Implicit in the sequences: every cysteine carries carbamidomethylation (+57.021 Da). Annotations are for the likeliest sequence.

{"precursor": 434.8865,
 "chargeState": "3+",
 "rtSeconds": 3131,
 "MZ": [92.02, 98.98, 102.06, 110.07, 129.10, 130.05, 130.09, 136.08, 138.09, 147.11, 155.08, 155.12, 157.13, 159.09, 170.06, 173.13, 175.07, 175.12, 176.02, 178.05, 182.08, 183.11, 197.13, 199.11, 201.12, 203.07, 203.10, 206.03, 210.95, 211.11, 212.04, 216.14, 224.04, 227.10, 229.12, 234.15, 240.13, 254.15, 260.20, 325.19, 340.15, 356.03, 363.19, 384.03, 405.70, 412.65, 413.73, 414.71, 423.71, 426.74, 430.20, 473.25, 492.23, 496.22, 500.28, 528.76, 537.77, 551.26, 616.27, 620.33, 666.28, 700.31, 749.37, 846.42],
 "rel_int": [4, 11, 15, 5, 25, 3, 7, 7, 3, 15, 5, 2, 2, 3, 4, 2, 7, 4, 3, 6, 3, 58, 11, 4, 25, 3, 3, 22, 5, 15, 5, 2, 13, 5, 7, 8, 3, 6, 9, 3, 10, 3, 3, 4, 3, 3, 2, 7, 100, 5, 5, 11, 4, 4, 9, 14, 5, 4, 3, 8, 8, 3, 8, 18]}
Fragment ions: 147.11 [y1 +K], 363.19 [y3 +SE], 492.23 [y4 +E], 620.33 [y5 +K], 749.37 [y6 +E], 846.42 [y7 +P], 423.71 [y7²⁺], 473.25 [y8²⁺ +V], 537.77 [y9²⁺ +E], 229.12 [b2 +EV], 129.10 [y1-H2O], 130.09 [y1-NH3], 414.71 [y7-H2O²⁺], 528.76 [y9-H2O²⁺], 211.11 [b2-H2O], 340.15 [b3-H2O], 102.06 [a1], 201.12 [a2], 197.13 [internal VP], 199.11 [internal PE-CO], 227.10 [internal PE], 700.31 [internal PEKESE]
Matches:
- EVEVPEKESEK (high)
Modified residues: none
Chemical formula: C55H91N13O23
Backbone bonds with an ion: 8 of 10
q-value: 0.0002
Source protein: ATP-dependent RNA helicase DBP3 (DBP3, P20447)
Protein's organism: Saccharomyces cerevisiae
Order not fixed by the main ion series: E1-V2, S9-E10

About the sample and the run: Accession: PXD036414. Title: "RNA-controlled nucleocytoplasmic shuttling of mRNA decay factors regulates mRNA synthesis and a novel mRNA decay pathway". The sample was prepared from Saccharomyces cerevisiae. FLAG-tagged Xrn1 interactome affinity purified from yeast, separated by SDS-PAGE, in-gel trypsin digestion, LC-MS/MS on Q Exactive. Sample conditions: treatment: anti-FLAG pull-down (bait Xrn1-FLAG); extract: SDS-PAGE in-gel tryptic digest. The protein sample was treated with trypsin for digestion. Measured on Q Exactive (HCD).